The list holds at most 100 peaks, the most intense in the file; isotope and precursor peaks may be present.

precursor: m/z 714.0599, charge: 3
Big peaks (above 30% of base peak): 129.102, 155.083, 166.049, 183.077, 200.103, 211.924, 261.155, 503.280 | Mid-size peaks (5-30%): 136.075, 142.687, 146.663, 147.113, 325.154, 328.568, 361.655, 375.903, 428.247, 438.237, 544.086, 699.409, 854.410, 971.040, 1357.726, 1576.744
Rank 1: AQPGSTIKPILDYGPVIENK
Confidence in the match: 0.90
PTMs: none
Formula: C97H158N24O30
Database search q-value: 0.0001
Protein: Penicillin-binding protein 1A/1B (ponA, P39793)
Taxon: Bacillus subtilis
Precursor neutral mass: 2139.158 Da
Order not shown by the fragments: A1-Q2, P3-K8, P9-G14, P15-V16, I17-E18
Interpreted peaks: 129.102 [y1-H2O], 136.075 [imm. Y], 147.113 [y1], 155.083 [int(PG)], 183.077 [b2-NH3], 200.103 [b2], 261.155 [y2], 503.280 [y4], 699.409 [y6], 971.040 [y18^2], 1357.726 [y12]

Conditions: The sample was prepared from Bacillus subtilis subsp. subtilis str. 168. Experimental condition: strain: 168. Proteolytic enzyme: trypsin. Spectra were acquired on Q Exactive.